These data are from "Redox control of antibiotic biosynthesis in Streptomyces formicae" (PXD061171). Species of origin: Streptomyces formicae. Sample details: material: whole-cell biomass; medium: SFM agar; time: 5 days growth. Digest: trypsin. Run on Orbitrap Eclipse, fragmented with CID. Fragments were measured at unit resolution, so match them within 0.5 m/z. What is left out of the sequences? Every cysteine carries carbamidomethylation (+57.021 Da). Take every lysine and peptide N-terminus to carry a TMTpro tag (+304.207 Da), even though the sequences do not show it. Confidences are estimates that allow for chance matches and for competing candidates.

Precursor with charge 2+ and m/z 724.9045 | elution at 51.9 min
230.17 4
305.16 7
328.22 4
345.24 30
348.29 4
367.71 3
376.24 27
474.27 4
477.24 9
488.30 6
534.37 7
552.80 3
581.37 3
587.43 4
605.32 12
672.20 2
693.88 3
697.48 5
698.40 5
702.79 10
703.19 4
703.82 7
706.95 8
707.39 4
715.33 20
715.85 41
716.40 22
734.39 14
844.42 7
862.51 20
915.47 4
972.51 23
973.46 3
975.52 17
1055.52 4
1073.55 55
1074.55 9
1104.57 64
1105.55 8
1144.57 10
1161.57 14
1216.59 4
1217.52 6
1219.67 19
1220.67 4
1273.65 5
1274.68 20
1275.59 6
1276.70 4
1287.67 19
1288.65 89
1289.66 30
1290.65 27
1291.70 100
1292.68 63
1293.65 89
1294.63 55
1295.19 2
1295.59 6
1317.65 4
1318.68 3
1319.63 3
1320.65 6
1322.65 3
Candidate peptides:
  ATGAEQIEGIR, probability 99%
Mods: only the fixed ones | Formula: C55[13C]7H106N16[15N]2O21 | Theoretical neutral mass: 1447.7955 Da | Precursor error: -0.8 ppm | Explained intensity: 40% | From protein: ABC transporter permease protein (KY5_5631, A0A291QG18) | Location: 63-73 | Species: Streptomyces formicae
Labelled peaks:
y3-NH3+: 328.22
y3+: 345.24
a1+: 348.29
b1+: 376.24
y4+: 474.27
b2+: 477.24
b3+: 534.37
b4+: 605.32
y6-H2O+: 697.48
y6+: 715.33
prec-H2O++: 715.85
b5+: 734.39
b6+: 862.51
y8+: 915.47
y9+: 972.51
y9+ 13C: 973.46
b7+: 975.52
y10-H2O+: 1055.52
y10+: 1073.55
y10+ 13C: 1074.55
b8+: 1104.57
b8+ 13C: 1105.55
b9-NH3+: 1144.57
b9+: 1161.57
b10+: 1274.68
b10+ 13C: 1275.59